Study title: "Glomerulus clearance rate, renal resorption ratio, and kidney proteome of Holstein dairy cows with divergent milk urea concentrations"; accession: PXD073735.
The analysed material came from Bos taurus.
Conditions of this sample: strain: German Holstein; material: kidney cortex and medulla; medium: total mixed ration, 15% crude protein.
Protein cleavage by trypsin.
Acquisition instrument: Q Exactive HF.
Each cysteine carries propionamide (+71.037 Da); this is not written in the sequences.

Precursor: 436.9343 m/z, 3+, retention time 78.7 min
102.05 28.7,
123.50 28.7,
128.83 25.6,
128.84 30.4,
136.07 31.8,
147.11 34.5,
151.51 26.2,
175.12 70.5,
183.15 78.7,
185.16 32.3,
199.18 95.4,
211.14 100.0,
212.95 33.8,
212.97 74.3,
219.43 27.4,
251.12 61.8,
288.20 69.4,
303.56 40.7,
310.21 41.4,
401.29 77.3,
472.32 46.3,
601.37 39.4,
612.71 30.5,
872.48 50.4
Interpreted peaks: 175.12 (y1) | 288.20 (y2) | 401.29 (y3) | 472.32 (y4) | 601.37 (y5) | 872.48 (y8) | 199.18 (a2) | 310.21 (int(PLV)) | 102.05 (E immonium)
Sequence: LLPLVGDEALIR
Confidence: 0.99
Modifications: none | Elemental formula: C60H105N15O17 | Monoisotopic mass: 1307.7813 Da | Error: -0.2 ppm | Bonds covered: 6 of 11 | Taxon: Bos taurus | Neutral mass: 1307.781 Da | Residues whose order the peaks leave open: L1-L4, V5-D7